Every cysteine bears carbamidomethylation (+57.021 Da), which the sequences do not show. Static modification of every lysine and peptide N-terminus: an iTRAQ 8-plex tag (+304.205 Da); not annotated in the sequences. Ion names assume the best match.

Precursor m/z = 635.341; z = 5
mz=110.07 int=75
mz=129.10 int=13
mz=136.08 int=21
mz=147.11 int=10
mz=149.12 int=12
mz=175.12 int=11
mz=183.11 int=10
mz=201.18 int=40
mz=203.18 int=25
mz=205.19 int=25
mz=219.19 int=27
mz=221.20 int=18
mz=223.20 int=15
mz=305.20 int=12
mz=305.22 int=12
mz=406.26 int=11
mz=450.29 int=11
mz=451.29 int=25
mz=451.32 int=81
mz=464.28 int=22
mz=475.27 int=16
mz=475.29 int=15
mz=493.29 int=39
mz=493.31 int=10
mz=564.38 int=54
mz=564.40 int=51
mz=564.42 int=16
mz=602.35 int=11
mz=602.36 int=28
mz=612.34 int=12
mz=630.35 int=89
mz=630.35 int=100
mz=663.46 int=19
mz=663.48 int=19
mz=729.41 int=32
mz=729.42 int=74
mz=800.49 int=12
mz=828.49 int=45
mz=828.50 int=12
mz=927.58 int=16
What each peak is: 451.32 -> y1 | 564.40 -> y2 | 406.26 -> b1 | 630.35 -> b3 | 729.42 -> b4 | 828.49 -> b5 | 612.34 -> b3-H2O | 602.36 -> a3 | 800.49 -> a5 | 110.07 -> immonium H
Proposed sequence: TSHVVVAGEFDQHANEENIQVLK
Estimated probability: 90%
Chemical formula: C125[13C]14H222N38[15N]2O44 | Matched intensity: 43% | Bond coverage: 6 of 22

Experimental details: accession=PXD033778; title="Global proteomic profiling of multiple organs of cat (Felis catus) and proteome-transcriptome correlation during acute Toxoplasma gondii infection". The sample was sourced from Felis catus. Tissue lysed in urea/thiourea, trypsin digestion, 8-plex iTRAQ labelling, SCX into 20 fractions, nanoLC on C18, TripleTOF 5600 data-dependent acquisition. Conditions of this sample: time: 7 days post-infection. The protein sample was treated with trypsin for digestion. The peptides were measured on TripleTOF 5600.